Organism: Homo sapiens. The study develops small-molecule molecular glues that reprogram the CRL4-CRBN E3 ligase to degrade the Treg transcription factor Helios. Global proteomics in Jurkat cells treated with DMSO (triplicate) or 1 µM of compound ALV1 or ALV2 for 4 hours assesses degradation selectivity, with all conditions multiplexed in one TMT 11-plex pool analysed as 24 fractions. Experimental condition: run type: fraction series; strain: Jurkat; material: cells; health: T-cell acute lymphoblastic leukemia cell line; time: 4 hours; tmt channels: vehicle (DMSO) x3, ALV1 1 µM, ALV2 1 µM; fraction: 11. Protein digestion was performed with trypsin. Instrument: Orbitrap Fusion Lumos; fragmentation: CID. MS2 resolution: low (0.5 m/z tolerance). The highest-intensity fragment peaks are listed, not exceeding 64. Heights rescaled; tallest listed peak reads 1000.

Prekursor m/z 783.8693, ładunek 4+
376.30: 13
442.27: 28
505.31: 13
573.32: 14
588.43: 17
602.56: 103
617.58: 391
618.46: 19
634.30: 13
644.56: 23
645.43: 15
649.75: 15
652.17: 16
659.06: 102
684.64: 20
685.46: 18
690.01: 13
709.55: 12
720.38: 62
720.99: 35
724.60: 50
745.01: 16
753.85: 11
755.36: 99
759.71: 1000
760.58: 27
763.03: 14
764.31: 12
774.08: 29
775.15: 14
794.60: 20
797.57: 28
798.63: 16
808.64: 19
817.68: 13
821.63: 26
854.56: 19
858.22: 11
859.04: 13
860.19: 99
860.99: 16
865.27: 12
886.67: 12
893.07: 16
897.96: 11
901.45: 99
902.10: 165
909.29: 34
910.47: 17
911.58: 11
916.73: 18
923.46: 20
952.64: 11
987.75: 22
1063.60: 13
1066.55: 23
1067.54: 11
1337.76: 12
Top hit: (+229.16)-EDLAYMNHIMVSVS(+79.97)PPEEHAMPIGR
Posterior probability: 80%
Also possible: (+229.16)-EDLAYMNHIMVS(+79.97)VSPPEEHAMPIGR (prob. 15%)
The peaks do not settle the modification site.
From protein: Transcription factor ETV6 (ETV6, P41212)
Neutral mass: 3131.448 Da
Peak assignments, assuming the first: 442.27 -> y(4), 602.56 -> b(8)^2, 617.58 -> y(11)^2, 644.56 -> y(6), 659.06 -> b(9)^2, 724.60 -> b(10)^2, 759.71 -> p-H3PO4^4, 774.08 -> b(11)^2, 860.19 -> y(16)-H3PO4^2, 901.45 -> b(14)-H3PO4^2, 909.29 -> y(16)^2, 1066.55 -> b(7), 1067.54 -> b(7) 13C